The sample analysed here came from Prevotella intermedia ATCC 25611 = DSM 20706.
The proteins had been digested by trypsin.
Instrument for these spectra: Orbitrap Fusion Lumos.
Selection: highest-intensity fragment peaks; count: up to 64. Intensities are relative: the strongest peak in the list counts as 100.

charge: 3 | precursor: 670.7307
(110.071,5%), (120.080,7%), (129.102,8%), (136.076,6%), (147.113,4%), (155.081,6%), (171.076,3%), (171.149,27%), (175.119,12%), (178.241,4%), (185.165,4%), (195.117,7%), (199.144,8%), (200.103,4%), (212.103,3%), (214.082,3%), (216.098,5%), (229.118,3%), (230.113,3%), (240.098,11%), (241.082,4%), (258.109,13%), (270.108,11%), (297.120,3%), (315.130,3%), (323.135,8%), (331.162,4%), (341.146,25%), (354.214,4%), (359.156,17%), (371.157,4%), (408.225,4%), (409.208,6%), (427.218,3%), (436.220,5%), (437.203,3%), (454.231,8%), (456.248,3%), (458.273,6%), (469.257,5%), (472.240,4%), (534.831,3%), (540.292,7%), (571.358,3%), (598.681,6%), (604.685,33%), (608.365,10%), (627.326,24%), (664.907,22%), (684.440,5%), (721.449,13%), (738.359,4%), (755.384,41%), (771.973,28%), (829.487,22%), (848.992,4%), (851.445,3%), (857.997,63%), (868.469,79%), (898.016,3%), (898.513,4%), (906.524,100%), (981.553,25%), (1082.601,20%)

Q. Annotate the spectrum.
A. imm F (120.080) | internal PG (155.081) | a2 (171.149) | y1 (175.119) | b2 (199.144) | internal VE (229.118) | internal PGD (270.108) | y3-NH3 (354.214) | internal PGDT (371.157) | y4 (458.273) | y9 2+ (534.831) | y5 (571.358) | y16 3+ (604.685) | y10 2+ (608.365) | y11 2+ (664.907) | y6 (684.440) | y12 2+ (721.449) | y13 2+ (771.973) | y14 2+ (829.487) | y15-H2O 2+ (848.992) | y15 2+ (857.997) | y16-NH3 2+ (898.016) | y16-NH3 2+ iso1 (898.513) | y16 2+ (906.524)

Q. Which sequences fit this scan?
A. VVPGDTLLFRVELLSPVR (99%)